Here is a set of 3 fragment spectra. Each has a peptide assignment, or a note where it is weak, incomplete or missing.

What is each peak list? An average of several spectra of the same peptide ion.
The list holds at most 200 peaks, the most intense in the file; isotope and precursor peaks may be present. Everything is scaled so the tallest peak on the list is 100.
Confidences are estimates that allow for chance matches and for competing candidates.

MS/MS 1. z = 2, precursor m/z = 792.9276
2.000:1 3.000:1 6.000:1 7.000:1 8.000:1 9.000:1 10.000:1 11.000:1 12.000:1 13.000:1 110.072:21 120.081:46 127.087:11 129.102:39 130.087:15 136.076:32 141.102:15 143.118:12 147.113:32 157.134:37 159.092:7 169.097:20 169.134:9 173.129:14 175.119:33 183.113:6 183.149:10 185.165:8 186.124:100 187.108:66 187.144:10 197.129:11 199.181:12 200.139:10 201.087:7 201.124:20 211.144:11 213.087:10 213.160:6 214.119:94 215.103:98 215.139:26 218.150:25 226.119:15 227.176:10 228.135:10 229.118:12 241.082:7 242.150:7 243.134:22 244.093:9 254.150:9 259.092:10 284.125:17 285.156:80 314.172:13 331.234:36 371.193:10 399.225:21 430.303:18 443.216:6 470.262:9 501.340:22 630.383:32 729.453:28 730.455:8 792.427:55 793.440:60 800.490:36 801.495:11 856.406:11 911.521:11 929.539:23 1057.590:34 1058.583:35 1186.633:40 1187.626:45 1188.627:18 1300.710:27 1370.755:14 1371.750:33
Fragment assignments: y1 +K at 147.113 | y2 +A at 218.150 | y3 +L at 331.234 | y4 +V at 430.303 | y5 +A at 501.340 | y6 +E at 630.383 | y7 +V at 729.453 | y8 +A at 800.490 | y10 +EQ at 1057.590 | y11 +E at 1186.633 | y13 +AL at 1370.755 | b2 +N(+0.98)V at 215.103 | b4 +AL at 399.225 | b8 at 856.406 | y1-H2O at 129.102 | y1-NH3 at 130.087 | y2-H2O at 200.139 | y2-NH3 at 201.124 | y9-NH3 at 911.521 | a2 at 187.108 | internal-ALE at 314.172 | internal-AVEA at 371.193 | internal-ALEE at 443.216 | y7 M+1 at 730.455 | y8 M+1 at 801.495 | y10 M+1 at 1058.583 | y11 M+1 at 1187.626 | y11 M+2 at 1188.627
Peptide call: N(+0.98)VALEEQAVEAVLAK
Match confidence: 0.50
Other contenders: NVALEEQ(+0.98)AVEAVLAK (0.50)
From protein: Trigger factor (tig, P0A850)

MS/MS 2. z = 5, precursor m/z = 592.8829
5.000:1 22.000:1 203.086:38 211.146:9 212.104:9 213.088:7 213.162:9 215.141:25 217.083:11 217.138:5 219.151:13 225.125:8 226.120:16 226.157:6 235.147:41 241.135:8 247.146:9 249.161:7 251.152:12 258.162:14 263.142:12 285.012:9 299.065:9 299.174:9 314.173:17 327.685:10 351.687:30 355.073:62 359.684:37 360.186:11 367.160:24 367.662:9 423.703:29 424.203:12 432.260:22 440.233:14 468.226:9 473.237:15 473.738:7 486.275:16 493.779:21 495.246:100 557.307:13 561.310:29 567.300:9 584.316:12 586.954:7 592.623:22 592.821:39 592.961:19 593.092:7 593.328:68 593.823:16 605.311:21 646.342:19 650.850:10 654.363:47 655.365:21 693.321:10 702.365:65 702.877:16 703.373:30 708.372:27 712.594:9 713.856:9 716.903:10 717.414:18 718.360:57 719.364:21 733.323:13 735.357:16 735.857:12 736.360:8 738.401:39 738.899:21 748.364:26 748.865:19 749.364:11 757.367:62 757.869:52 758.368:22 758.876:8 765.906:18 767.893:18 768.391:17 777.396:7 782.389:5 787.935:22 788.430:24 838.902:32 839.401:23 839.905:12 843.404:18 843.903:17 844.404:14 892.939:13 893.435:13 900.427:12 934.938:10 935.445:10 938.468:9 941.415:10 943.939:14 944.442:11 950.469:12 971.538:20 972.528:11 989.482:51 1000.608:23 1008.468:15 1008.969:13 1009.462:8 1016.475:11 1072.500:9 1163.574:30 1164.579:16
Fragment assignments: y6 at 718.360 | y6²⁺ at 359.684 | y16²⁺ at 934.938 | y23³⁺ at 938.468 | b5 at 733.323 | b5²⁺ at 367.160 | b6²⁺ +I at 423.703 | b7²⁺ +V at 473.237 | b14²⁺ at 900.427 | b15²⁺ +S at 943.939 | b16²⁺ +E at 1008.468 | b17²⁺ +Q at 1072.500 | b18³⁺ +V at 748.364 | y5-CH4SO at 557.307 | y6-CH4SO at 654.363 | y6-CH4SO²⁺ at 327.685 | b3-H2O²⁺ at 212.104 | b6-CH4SO at 782.389 | y6²⁺ M+1 at 360.186 | b5²⁺ M+1 at 367.662 | b6²⁺ M+1 at 424.203 | b7²⁺ M+1 at 473.738 | y6-CH4SO M+1 at 655.365 | y6 M+1 at 719.364 | y16²⁺ M+1 at 935.445 | b15²⁺ M+1 at 944.442 | b16²⁺ M+1 at 1008.969 | b16²⁺ M+2 at 1009.462
Peptide call: M(+15.99)RHYEIVFMVHPDQSEQVPGM(+15.99)IER
Match confidence: 0.55
Other contenders: M(+15.99)RHYEIVFM(+15.99)VHPDQSEQVPGMIER (0.30)
From protein: Small ribosomal subunit protein bS6 (rpsF, P02358)

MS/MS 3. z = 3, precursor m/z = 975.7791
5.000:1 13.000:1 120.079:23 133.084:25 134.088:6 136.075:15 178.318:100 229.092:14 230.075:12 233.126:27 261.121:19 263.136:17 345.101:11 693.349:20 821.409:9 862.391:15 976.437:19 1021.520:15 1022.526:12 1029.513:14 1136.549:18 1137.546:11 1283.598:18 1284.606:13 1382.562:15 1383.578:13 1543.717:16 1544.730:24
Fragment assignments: y6 at 693.349 | y7 +Q at 821.409 | y9 +SL at 1021.520 | y10 +D at 1136.549 | y11 +F at 1283.598 | y13 +PY at 1543.717 | b2 +NN at 229.092 | b7 at 862.391 | b12 at 1382.562 | internal-DN at 230.075 | internal-PY-CO at 233.126 | internal-PY at 261.121 | F immonium at 120.079 | Y immonium at 136.075 | y9 M+1 at 1022.526 | y10 M+1 at 1137.546 | y11 M+1 at 1284.606 | b12 M+1 at 1383.578 | y13 M+1 at 1544.730
Peptide call: NNPWHNVN(+0.98)GSNFPYFDSLQFADNVK
Match confidence: 0.70
Other contenders: NNPWHNVNGSN(+0.98)FPYFDSLQFADNVK (0.10); something unlisted (0.20)
From protein: Probable ABC transporter periplasmic-binding protein SapA (sapA, Q47622)

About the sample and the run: organism=Escherichia coli. Fragmented by HCD.